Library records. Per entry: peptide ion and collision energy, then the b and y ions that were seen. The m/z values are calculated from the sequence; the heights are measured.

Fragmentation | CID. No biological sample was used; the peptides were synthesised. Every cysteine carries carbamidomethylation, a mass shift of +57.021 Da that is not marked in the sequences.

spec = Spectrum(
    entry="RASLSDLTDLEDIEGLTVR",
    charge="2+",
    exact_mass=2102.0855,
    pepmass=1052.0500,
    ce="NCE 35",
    peak_list=[(375.235, 11, "y(3)"), (428.262, 27, "b(4)"), (488.319, 9, "y(4)"), (515.294, 61, "b(5)"), (516.272, 25, "y(9)^2"), (545.341, 289, "y(5)"), (630.321, 549, "b(6)"), (630.328, 549, "y(11)^2"), (674.383, 55, "y(6)"), (715.362, 32, "b(13)^2"), (737.393, 52, "y(13)^2"), (743.405, 109, "b(7)"), (779.883, 43, "b(14)^2"), (787.467, 770, "y(7)"), (808.394, 25, "b(15)^2"), (844.452, 51, "b(8)"), (864.936, 137, "b(16)^2"), (902.494, 250, "y(8)"), (938.481, 112, "y(17)^2"), (959.479, 999, "b(9)"), (974.000, 33, "y(18)^2"), (1031.537, 132, "y(9)"), (1072.563, 77, "b(10)"), (1144.621, 969, "y(10)"), (1201.606, 117, "b(11)"), (1259.648, 78, "y(11)"), (1316.633, 665, "b(12)"), (1360.695, 33, "y(12)"), (1429.717, 81, "b(13)"), (1473.780, 697, "y(13)"), (1558.760, 210, "b(14)"), (1588.807, 21, "y(14)"), (1615.781, 7, "b(15)"), (1675.839, 11, "y(15)"), (1788.923, 14, "y(16)"), (1829.913, 9, "b(17)"), (1875.955, 48, "y(17)"), (1928.981, 143, "b(18)"), (1946.992, 63, "y(18)")]
)

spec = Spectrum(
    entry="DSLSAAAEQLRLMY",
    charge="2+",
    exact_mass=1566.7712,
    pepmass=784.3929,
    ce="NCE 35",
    peak_list=[(313.122, 76, "y(2)"), (316.150, 6, "b(3)"), (403.182, 9, "b(4)"), (426.206, 78, "y(3)"), (474.219, 9, "b(5)"), (512.268, 3, "y(8)^2"), (545.257, 30, "b(6)"), (547.787, 2, "y(9)^2"), (571.794, 583, "b(11)^2"), (582.307, 231, "y(4)"), (583.305, 51, "y(10)^2"), (616.294, 32, "b(7)"), (628.336, 999, "b(12)^2"), (683.363, 8, "y(12)^2"), (693.856, 949, "b(13)^2"), (695.391, 113, "y(5)"), (726.879, 4, "y(13)^2"), (745.336, 33, "b(8)"), (823.449, 51, "y(6)"), (873.395, 46, "b(9)"), (952.492, 75, "y(7)"), (986.479, 154, "b(10)"), (1023.529, 73, "y(8)"), (1094.566, 50, "y(9)"), (1142.580, 373, "b(11)"), (1165.603, 19, "y(10)"), (1252.635, 17, "y(11)"), (1255.664, 390, "b(12)"), (1365.719, 1, "y(12)"), (1386.705, 23, "b(13)")]
)

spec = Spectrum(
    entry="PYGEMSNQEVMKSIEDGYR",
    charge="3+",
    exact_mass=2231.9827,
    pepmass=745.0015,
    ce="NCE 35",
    peak_list=[(261.123, 43, "b(2)"), (318.145, 23, "b(3)"), (320.140, 2, "y(5)^2"), (338.182, 6, "y(2)"), (395.204, 127, "y(3)"), (420.198, 7, "y(7)^2"), (447.187, 50, "b(4)"), (484.246, 26, "y(8)^2"), (510.231, 44, "y(4)"), (549.766, 24, "y(9)^2"), (578.228, 37, "b(5)"), (599.300, 24, "y(10)^2"), (639.273, 70, "y(5)"), (663.822, 15, "y(11)^2"), (665.260, 24, "b(6)"), (752.357, 29, "y(6)"), (779.303, 8, "b(7)"), (784.872, 27, "y(13)^2"), (828.388, 179, "y(14)^2"), (839.389, 170, "y(7)"), (862.387, 14, "b(15)^2"), (893.909, 235, "y(15)^2"), (907.361, 12, "b(8)"), (919.900, 79, "b(16)^2"), (948.411, 9, "b(17)^2"), (958.430, 87, "y(16)^2"), (967.484, 42, "y(8)"), (986.941, 999, "y(17)^2"), (1029.943, 5, "b(18)^2"), (1036.404, 30, "b(9)"), (1068.472, 303, "y(18)^2"), (1098.525, 41, "y(9)"), (1135.472, 30, "b(10)"), (1197.593, 21, "y(10)"), (1266.513, 23, "b(11)"), (1326.636, 6, "y(11)"), (1394.608, 5, "b(12)"), (1454.694, 1, "y(12)"), (1481.640, 1, "b(13)"), (1568.737, 1, "y(13)"), (1594.724, 1, "b(14)"), (1655.769, 1, "y(14)")]
)

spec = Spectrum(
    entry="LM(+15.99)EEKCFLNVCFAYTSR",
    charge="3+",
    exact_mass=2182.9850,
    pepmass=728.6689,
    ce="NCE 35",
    peak_list=[(261.127, 32, "b(2)"), (262.151, 40, "y(2)"), (299.153, 3, "y(5)^2"), (324.157, 1, "b(5)^2"), (363.199, 145, "y(3)"), (372.687, 16, "y(6)^2"), (390.169, 26, "b(3)"), (404.172, 12, "b(6)^2"), (452.703, 181, "y(7)^2"), (502.237, 135, "y(8)^2"), (519.212, 81, "b(4)"), (526.262, 422, "y(4)"), (534.249, 83, "b(8)^2"), (559.258, 109, "y(9)^2"), (591.270, 377, "b(9)^2"), (597.299, 396, "y(5)"), (615.800, 40, "y(10)^2"), (640.804, 456, "b(10)^2"), (647.307, 60, "b(5)"), (689.335, 26, "y(11)^2"), (720.820, 152, "b(11)^2"), (744.367, 493, "y(6)"), (769.350, 31, "y(12)^2"), (794.354, 81, "b(12)^2"), (807.338, 43, "b(6)"), (829.872, 207, "b(13)^2"), (833.397, 17, "y(13)^2"), (897.919, 37, "y(14)^2"), (904.398, 999, "y(7)"), (911.404, 109, "b(14)^2"), (954.406, 127, "b(7)"), (962.440, 364, "y(15)^2"), (1003.467, 199, "y(8)"), (1005.444, 61, "b(16)^2"), (1035.958, 13, "y(16)^2"), (1067.490, 130, "b(8)"), (1117.510, 169, "y(9)"), (1181.533, 82, "b(9)"), (1230.594, 9, "y(10)"), (1280.601, 72, "b(10)"), (1440.632, 4, "b(11)"), (1537.693, 1, "y(12)"), (1587.700, 1, "b(12)"), (1658.738, 2, "b(13)")]
)

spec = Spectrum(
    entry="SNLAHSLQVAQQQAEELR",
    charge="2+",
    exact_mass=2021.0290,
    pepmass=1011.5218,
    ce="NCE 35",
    peak_list=[(288.203, 23, "y(2)"), (315.166, 16, "b(3)"), (386.203, 22, "b(4)"), (417.246, 81, "y(3)"), (511.275, 4, "b(10)^2"), (523.262, 195, "b(5)"), (546.288, 101, "y(4)"), (575.304, 15, "b(11)^2"), (586.307, 8, "y(10)^2"), (610.294, 165, "b(6)"), (617.325, 180, "y(5)"), (639.333, 3, "b(12)^2"), (650.336, 20, "y(11)^2"), (703.363, 2, "b(13)^2"), (723.378, 168, "b(7)"), (738.881, 10, "b(14)^2"), (745.384, 171, "y(6)"), (750.394, 8, "y(13)^2"), (803.403, 6, "b(15)^2"), (818.924, 549, "y(14)^2"), (851.437, 314, "b(8)"), (854.442, 168, "y(15)^2"), (867.924, 8, "b(16)^2"), (873.442, 271, "y(7)"), (910.984, 128, "y(16)^2"), (924.466, 7, "b(17)^2"), (950.505, 514, "b(9)"), (968.006, 24, "y(17)^2"), (1001.501, 232, "y(8)"), (1021.543, 111, "b(10)"), (1072.538, 999, "y(9)"), (1149.601, 164, "b(11)"), (1171.607, 520, "y(10)"), (1277.660, 167, "b(12)"), (1299.665, 600, "y(11)"), (1405.718, 147, "b(13)"), (1412.749, 380, "y(12)"), (1476.755, 77, "b(14)"), (1499.781, 611, "y(13)"), (1605.798, 98, "b(15)"), (1636.840, 145, "y(14)"), (1707.877, 27, "y(15)"), (1734.841, 93, "b(16)"), (1820.961, 5, "y(16)"), (1847.925, 90, "b(17)")]
)

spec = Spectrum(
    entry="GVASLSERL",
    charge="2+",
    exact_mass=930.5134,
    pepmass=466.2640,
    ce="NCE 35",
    peak_list=[(132.102, 3, "y(1)"), (157.097, 122, "b(2)"), (228.134, 135, "b(3)"), (288.203, 63, "y(2)"), (309.184, 12, "y(5)^2"), (315.166, 117, "b(4)"), (352.701, 54, "y(6)^2"), (388.219, 354, "y(7)^2"), (400.717, 449, "b(8)^2"), (417.246, 209, "y(3)"), (428.250, 324, "b(5)"), (437.753, 10, "y(8)^2"), (504.278, 999, "y(4)"), (515.282, 82, "b(6)"), (617.362, 296, "y(5)"), (644.325, 49, "b(7)"), (704.394, 379, "y(6)"), (775.431, 429, "y(7)"), (800.426, 137, "b(8)")]
)

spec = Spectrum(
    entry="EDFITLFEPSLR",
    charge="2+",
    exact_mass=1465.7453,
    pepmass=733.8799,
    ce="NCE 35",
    peak_list=[(245.077, 19, "b(2)"), (288.203, 5, "y(2)"), (375.235, 12, "y(3)"), (392.145, 100, "b(3)"), (431.245, 5, "y(7)^2"), (472.288, 809, "y(4)"), (505.229, 107, "b(4)"), (538.311, 5, "y(9)^2"), (601.330, 764, "y(5)"), (606.277, 121, "b(5)"), (611.845, 39, "y(10)^2"), (669.359, 10, "y(11)^2"), (719.361, 361, "b(6)"), (748.399, 999, "y(6)"), (861.483, 325, "y(7)"), (866.429, 341, "b(7)"), (962.531, 587, "y(8)"), (995.472, 433, "b(8)"), (1075.615, 88, "y(9)"), (1092.525, 8, "b(9)"), (1179.557, 3, "b(10)"), (1222.683, 21, "y(10)"), (1292.641, 16, "b(11)")]
)

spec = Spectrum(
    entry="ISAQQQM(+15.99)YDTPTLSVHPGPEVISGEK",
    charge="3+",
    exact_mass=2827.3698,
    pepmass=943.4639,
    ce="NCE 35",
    peak_list=[(267.150, 4, "y(5)^2"), (272.160, 6, "b(3)"), (276.155, 9, "y(2)"), (333.177, 10, "y(3)"), (381.206, 18, "y(7)^2"), (400.219, 39, "b(4)"), (420.209, 23, "y(4)"), (429.732, 5, "y(8)^2"), (458.243, 1, "y(9)^2"), (506.769, 46, "y(10)^2"), (528.278, 76, "b(5)"), (533.293, 19, "y(5)"), (575.299, 93, "y(11)^2"), (624.833, 48, "y(12)^2"), (632.361, 40, "y(6)"), (656.336, 71, "b(6)"), (668.349, 227, "y(13)^2"), (724.891, 50, "y(14)^2"), (775.415, 32, "y(15)^2"), (803.372, 95, "b(7)"), (823.941, 692, "y(16)^2"), (858.457, 91, "y(8)"), (874.465, 642, "y(17)^2"), (908.930, 248, "b(16)^2"), (915.478, 130, "y(9)"), (931.978, 554, "y(18)^2"), (957.457, 2, "b(17)^2"), (966.435, 61, "b(8)"), (1012.531, 640, "y(10)"), (1013.510, 999, "y(19)^2"), (1034.494, 6, "b(19)^2"), (1081.462, 116, "b(9)"), (1087.028, 750, "y(20)^2"), (1099.015, 13, "b(20)^2"), (1148.549, 40, "b(21)^2"), (1149.590, 149, "y(11)"), (1151.057, 674, "y(21)^2"), (1182.510, 123, "b(10)"), (1205.091, 20, "b(22)^2"), (1215.086, 450, "y(22)^2"), (1248.607, 28, "b(23)^2"), (1248.658, 28, "y(12)"), (1277.118, 8, "b(24)^2"), (1279.116, 7, "y(23)^2"), (1279.562, 39, "b(11)"), (1314.634, 115, "y(24)^2"), (1335.690, 20, "y(13)"), (1341.639, 48, "b(25)^2"), (1358.150, 15, "y(25)^2"), (1380.610, 14, "b(12)"), (1448.774, 13, "y(14)"), (1493.694, 46, "b(13)"), (1549.822, 5, "y(15)"), (1580.726, 8, "b(14)"), (1646.875, 19, "y(16)"), (1679.795, 14, "b(15)"), (1747.922, 11, "y(17)"), (1816.853, 2, "b(16)"), (1862.949, 3, "y(18)")]
)

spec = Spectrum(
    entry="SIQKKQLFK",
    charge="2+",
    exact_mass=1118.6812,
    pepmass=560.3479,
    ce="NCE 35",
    peak_list=[(201.123, 187, "b(2)"), (229.142, 10, "b(4)^2"), (268.166, 8, "y(4)^2"), (293.190, 9, "b(5)^2"), (294.181, 206, "y(2)"), (329.182, 154, "b(3)"), (332.213, 38, "y(5)^2"), (357.219, 96, "b(6)^2"), (396.261, 65, "y(6)^2"), (407.265, 218, "y(3)"), (457.277, 64, "b(4)"), (460.290, 460, "y(7)^2"), (487.295, 603, "b(8)^2"), (516.832, 198, "y(8)^2"), (535.324, 376, "y(4)"), (585.372, 119, "b(5)"), (663.419, 774, "y(5)"), (713.430, 156, "b(6)"), (791.514, 630, "y(6)"), (826.515, 281, "b(7)"), (919.572, 354, "y(7)"), (973.583, 999, "b(8)"), (1032.656, 2, "y(8)")]
)

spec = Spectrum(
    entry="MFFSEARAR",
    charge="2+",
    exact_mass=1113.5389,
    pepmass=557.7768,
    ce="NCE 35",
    peak_list=[(175.119, 266, "y(1)"), (237.151, 274, "y(4)^2"), (246.156, 197, "y(2)"), (279.116, 721, "b(2)"), (301.672, 66, "y(5)^2"), (345.188, 192, "y(6)^2"), (402.257, 87, "y(3)"), (418.722, 892, "y(7)^2"), (426.185, 388, "b(3)"), (435.202, 34, "b(7)^2"), (473.294, 999, "y(4)"), (492.257, 731, "y(8)^2"), (513.217, 107, "b(4)"), (602.337, 156, "y(5)"), (642.259, 70, "b(5)"), (689.369, 512, "y(6)"), (713.296, 45, "b(6)"), (836.437, 513, "y(7)"), (869.397, 370, "b(7)"), (940.435, 621, "b(8)"), (983.506, 63, "y(8)")]
)

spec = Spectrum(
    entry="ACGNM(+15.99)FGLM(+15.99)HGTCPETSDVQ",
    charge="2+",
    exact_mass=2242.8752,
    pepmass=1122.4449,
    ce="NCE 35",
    peak_list=[(403.139, 37, "b(4)"), (448.204, 37, "y(4)"), (549.251, 54, "y(5)"), (550.175, 50, "b(5)"), (615.756, 7, "y(11)^2"), (655.260, 5, "b(12)^2"), (678.294, 17, "y(6)"), (697.243, 35, "b(6)"), (735.275, 8, "b(13)^2"), (754.265, 20, "b(7)"), (774.327, 12, "y(14)^2"), (775.347, 465, "y(7)"), (783.801, 12, "b(14)^2"), (847.861, 16, "y(15)^2"), (848.323, 90, "b(15)^2"), (867.349, 54, "b(8)"), (898.847, 102, "b(16)^2"), (921.379, 18, "y(16)^2"), (935.378, 172, "y(8)"), (942.363, 79, "b(17)^2"), (978.400, 29, "y(17)^2"), (999.876, 774, "b(18)^2"), (1014.384, 99, "b(9)"), (1036.425, 115, "y(9)"), (1049.410, 999, "b(19)^2"), (1086.926, 63, "y(19)^2"), (1093.447, 63, "y(10)"), (1151.443, 56, "b(10)"), (1208.465, 25, "b(11)"), (1230.505, 100, "y(11)"), (1309.512, 190, "b(12)"), (1377.541, 107, "y(12)"), (1469.543, 559, "b(13)"), (1490.625, 46, "y(13)"), (1547.646, 159, "y(14)"), (1694.715, 70, "y(15)"), (1695.638, 205, "b(15)"), (1796.686, 75, "b(16)"), (1841.750, 12, "y(16)"), (1883.718, 12, "b(17)")]
)

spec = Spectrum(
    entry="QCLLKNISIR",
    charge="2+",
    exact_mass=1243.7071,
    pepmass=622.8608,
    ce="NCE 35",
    peak_list=[(175.119, 85, "y(1)"), (288.203, 23, "y(2)"), (289.096, 34, "b(2)"), (301.685, 17, "y(5)^2"), (322.183, 94, "b(5)^2"), (375.235, 28, "y(3)"), (402.181, 209, "b(3)"), (422.274, 51, "y(7)^2"), (435.747, 18, "b(7)^2"), (478.816, 256, "y(8)^2"), (479.263, 256, "b(8)^2"), (488.319, 103, "y(4)"), (515.265, 359, "b(4)"), (602.362, 219, "y(5)"), (643.360, 3, "b(5)"), (730.457, 147, "y(6)"), (843.541, 44, "y(7)"), (870.487, 57, "b(7)"), (956.625, 102, "y(8)"), (957.519, 22, "b(8)"), (1070.603, 999, "b(9)"), (1116.656, 26, "y(9)")]
)